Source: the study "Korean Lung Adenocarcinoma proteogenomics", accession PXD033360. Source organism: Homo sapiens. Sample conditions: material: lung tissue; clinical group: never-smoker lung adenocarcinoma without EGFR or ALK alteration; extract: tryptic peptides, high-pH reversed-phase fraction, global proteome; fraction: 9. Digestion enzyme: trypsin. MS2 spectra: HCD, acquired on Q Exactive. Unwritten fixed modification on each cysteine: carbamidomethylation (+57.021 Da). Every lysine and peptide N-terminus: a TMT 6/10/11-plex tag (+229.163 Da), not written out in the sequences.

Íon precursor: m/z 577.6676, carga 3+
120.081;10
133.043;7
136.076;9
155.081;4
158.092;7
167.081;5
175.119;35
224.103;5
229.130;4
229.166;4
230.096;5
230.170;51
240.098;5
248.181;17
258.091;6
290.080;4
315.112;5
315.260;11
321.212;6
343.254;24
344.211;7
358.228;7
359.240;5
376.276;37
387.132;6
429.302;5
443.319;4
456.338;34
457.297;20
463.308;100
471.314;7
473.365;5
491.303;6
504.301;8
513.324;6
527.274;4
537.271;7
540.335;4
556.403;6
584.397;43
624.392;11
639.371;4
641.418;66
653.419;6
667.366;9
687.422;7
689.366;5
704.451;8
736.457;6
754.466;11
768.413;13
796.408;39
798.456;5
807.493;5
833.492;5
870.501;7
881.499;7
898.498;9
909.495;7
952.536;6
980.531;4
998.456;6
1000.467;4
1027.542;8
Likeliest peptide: ILQGPCEQISK
Estimated confidence: almost certain
Modified residues: only the fixed ones | Theoretical neutral mass: 1729.9802 Da | Intensity explained: 58% | Cleavages seen: 8 of 10 | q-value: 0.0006 | Source protein: Ras association domain-containing protein 2 (RASSF2, P50749) | Location: 246-256 | Residues the ladder does not order: P5-C6, Q8-I9
Assigned peaks: 133.043 -> imm. C(cam) | 155.081 -> int GP | 230.096 -> int PC-CO | 230.170 -> intact tag | 258.091 -> int PC | 290.080 -> int CE | 315.112 -> int GPC | 315.260 -> a1 | 343.254 -> b1 | 344.211 -> y4-NH3^2+ | 376.276 -> y1 | 387.132 -> int PCE | 456.338 -> b2 | 463.308 -> y2 | 556.403 -> a3 | 584.397 -> b3 | 624.392 -> b4-NH3 | 641.418 -> b4 | 687.422 -> y4-NH3 | 704.451 -> y4 | 833.492 -> y5 | 870.501 -> a6 | 898.498 -> b6 | 1027.542 -> b7